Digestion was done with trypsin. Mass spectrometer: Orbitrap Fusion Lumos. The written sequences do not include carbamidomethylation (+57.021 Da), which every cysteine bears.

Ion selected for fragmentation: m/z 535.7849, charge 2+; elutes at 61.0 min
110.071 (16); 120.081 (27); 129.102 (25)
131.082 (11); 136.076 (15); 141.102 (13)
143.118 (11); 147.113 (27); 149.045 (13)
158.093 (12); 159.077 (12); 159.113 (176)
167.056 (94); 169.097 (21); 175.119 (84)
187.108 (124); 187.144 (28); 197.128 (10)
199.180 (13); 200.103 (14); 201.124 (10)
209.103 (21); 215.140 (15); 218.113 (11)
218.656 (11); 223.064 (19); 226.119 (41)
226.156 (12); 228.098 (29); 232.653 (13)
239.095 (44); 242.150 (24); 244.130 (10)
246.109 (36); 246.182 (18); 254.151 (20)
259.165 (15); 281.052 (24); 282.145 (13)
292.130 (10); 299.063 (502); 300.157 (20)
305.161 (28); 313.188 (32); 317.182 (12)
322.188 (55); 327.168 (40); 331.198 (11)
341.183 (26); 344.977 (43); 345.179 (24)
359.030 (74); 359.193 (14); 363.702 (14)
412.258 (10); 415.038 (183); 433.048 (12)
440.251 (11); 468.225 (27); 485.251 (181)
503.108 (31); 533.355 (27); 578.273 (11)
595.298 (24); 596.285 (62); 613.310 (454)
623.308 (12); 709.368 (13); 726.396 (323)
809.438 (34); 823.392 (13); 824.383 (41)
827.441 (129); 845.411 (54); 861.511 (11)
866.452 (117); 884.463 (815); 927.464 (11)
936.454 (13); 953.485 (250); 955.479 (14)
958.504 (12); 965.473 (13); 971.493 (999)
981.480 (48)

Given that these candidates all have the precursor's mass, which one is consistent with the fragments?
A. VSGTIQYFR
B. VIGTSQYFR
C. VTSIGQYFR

Answer: A, VSGTIQYFR. Matched b and y ions: 12 for A, 5 for B and 6 for C.

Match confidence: near certain
What each peak is: Imm-F 120.081 | internal GT-CO 131.082 | Imm-Y 136.076 | y1-NH3+ 158.093 | internal GT 159.077 | a2+ 159.113 | b2-H2O+ 169.097 | y1+ 175.119 | b2+ 187.108 | internal TI-CO 187.144 | internal TI-H2O 197.128 | internal TI 215.140 | b3-H2O+ 226.119 | internal SGT-H2O 228.098 | internal IQ 242.150 | b3+ 244.130 | internal SGT 246.109 | internal QY 292.130 | y2-NH3+ 305.161 | a4+ 317.182 | y2+ 322.188 | b4-H2O+ 327.168 | b4+ 345.179 | internal SGTI 359.193 | y5++ 363.702 | b5-H2O+ 440.251 | y3-NH3+ 468.225 | y3+ 485.251 | y4-H2O+ 595.298 | y4-NH3+ 596.285 | y4+ 613.310 | y5-NH3+ 709.368 | y5+ 726.396 | y6-H2O+ 809.438 | y6+ 827.441 | y7-H2O+ 866.452 | y7+ 884.463 | y8-H2O+ 953.485 | y8+ 971.493